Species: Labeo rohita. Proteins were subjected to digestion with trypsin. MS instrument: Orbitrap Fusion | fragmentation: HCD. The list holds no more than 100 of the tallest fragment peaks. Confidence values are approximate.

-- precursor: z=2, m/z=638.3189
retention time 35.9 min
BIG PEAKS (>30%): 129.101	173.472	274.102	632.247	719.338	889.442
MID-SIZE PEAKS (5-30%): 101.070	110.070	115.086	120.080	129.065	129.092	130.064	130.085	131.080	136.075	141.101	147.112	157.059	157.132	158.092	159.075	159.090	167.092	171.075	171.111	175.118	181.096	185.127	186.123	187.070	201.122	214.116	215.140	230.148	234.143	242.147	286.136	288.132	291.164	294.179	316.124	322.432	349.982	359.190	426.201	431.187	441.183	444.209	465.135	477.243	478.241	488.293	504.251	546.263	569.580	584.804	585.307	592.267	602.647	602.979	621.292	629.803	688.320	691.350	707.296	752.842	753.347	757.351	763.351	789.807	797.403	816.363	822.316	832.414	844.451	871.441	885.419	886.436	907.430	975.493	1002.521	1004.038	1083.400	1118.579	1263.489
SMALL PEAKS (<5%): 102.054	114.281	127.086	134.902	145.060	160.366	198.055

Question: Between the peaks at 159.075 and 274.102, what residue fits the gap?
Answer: Between the peaks lies a gap of 115.027, matching aspartate (D), for which the residue mass is 115.027.

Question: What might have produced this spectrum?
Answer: SADLGLSQSGGQR (prob. 0.99)

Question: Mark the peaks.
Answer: 175.118 is y1 | 504.251 is y5 | 719.338 is y7 | 832.414 is y8 | 889.442 is y9 | 1002.521 is y10 | 159.075 is b2 | 274.102 is b3 | 444.209 is b5 | 158.092 is y1-NH3 | 871.441 is y9-H2O | 426.201 is b5-H2O | 131.080 is a2 | 629.803 is p-NH3++ | 286.136 is int DLG | 101.070 is imm Q

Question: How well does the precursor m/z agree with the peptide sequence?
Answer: Error in ppm: +1.4 (calculated m/z 638.3180).